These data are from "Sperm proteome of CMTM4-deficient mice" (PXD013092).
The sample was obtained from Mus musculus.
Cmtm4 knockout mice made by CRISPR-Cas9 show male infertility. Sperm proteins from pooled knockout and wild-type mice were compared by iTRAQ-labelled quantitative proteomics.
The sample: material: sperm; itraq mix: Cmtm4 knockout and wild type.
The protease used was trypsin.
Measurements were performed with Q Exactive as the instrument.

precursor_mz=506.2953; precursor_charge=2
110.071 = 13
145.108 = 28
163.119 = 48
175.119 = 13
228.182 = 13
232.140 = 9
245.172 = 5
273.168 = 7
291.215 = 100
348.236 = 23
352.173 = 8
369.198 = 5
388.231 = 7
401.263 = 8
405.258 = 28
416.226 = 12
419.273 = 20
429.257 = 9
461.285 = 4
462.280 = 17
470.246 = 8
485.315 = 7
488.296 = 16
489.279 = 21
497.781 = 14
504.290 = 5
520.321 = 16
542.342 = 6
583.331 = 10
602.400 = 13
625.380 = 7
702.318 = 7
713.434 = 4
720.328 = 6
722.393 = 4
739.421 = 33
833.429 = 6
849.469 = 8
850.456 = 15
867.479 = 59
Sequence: (+144.10)-QGVLTHGR
Match probability: 99%
Also possible: nothing close
Monoisotopic mass: 1010.5743 Da
Error: +1.7 ppm
Bonds covered: 6 of 7
From protein: Small ribosomal subunit protein eS6 (Rps6, P62754)
Residues: 65-72
Taxon: Mus musculus
Neutral mass: 1010.576 Da
Fragment annotation:
y1	175.119
y2	232.140
y3	369.198
y4	470.246
y5	583.331
y7	739.421
b1	273.168
b3	429.257
b4	542.342
y3-NH3	352.173
y7-NH3	722.393
b5-H2O	625.380
a1	245.172
a3	401.263
parent-NH3++	497.781
imm H	110.071
tag ion	145.108